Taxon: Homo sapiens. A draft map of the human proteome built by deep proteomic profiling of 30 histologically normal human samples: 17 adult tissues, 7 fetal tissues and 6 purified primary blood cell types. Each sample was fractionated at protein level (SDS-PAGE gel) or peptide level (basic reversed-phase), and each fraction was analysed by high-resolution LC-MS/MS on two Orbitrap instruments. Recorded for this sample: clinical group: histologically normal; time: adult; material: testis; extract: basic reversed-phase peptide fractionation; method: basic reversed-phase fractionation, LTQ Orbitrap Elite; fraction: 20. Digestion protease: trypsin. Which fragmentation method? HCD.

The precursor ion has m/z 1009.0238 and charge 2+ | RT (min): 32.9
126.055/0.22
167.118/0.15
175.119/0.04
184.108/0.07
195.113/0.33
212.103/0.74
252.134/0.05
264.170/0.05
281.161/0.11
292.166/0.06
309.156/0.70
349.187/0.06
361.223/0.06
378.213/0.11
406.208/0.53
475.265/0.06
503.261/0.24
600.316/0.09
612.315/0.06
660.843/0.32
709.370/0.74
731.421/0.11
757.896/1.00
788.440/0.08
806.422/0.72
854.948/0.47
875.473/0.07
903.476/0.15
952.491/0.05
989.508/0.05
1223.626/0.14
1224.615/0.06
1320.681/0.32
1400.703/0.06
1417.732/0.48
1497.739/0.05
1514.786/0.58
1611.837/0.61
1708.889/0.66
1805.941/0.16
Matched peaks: 175.119: y1, 731.421: y7, 788.440: y8, 875.473: y9, 989.508: y10, 1223.626: y12, 612.315: y12^2+, 1320.681: y13, 660.843: y13^2+, 1417.732: y14, 709.370: y14^2+, 1514.786: y15, 757.896: y15^2+, 1611.837: y16, 806.422: y16^2+, 1708.889: y17, 854.948: y17^2+, 1805.941: y18, 903.476: y18^2+, 212.103: b3, 309.156: b4, 406.208: b5, 503.261: b6, 600.316: b7, 1400.703: y14-17, 184.108: a3, 281.161: a4, 378.213: a5, 475.265: a6, 167.118: internal PP-28, 195.113: internal PP, 252.134: internal GPP, 292.166: internal PPP, 349.187: internal GPPP
Peptide call: GGPPPPPPPPHNSGPPPPPAR, near certain, 99%
Precursor mass error: +0.0 ppm
Explained intensity: 95%
From protein: Actin nucleation-promoting factor WASL (WASL, O00401)
Protein positions: 285-305
Protein's organism: Homo sapiens
Precursor neutral mass: 2016.033 Da
Residues whose order the peaks leave open: G1-P3, P10-H11, P15-A20